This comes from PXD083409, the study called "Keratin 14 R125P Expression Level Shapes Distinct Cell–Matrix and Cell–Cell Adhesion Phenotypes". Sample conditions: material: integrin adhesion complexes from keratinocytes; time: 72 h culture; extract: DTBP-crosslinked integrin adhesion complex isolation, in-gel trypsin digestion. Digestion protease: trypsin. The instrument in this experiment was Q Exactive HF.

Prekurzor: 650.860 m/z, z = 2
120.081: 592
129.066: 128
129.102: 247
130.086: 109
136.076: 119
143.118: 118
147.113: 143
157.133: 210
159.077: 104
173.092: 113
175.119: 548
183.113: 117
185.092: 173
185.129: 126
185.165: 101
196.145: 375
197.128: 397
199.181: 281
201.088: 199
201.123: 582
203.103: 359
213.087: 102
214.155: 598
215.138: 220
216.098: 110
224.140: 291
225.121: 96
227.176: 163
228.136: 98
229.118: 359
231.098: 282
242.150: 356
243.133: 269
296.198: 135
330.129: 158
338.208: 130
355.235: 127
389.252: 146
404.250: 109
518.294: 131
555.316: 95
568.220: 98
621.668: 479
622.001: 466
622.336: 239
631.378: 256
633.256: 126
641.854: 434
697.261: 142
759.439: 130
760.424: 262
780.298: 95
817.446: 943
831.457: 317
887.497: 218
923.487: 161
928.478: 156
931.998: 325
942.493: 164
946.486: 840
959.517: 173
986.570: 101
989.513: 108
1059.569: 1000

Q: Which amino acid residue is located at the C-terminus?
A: R, arginine.

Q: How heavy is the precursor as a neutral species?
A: Taking the proton mass 1.00728 off the m/z and then multiplying by 2 gives 1299.705 Da.

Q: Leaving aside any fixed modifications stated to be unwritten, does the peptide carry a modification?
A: No modification to report.

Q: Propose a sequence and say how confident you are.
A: QLLEGELETLR, probability 99%

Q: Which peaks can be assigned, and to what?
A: [(1059.569, "y(9)"), (817.446, "y(7)"), (946.486, "y(8)"), (214.155, "a(2)"), (175.119, "y(1)"), (641.854, "parent-H2O^2"), (242.150, "b(2)"), (224.140, "b(2)-H2O"), (760.424, "y(6)"), (631.378, "y(5)"), (928.478, "y(8)-H2O"), (389.252, "y(3)"), (518.294, "y(4)"), (338.208, "b(3)-NH3"), (355.235, "b(3)"), (225.121, "b(2)-NH3")]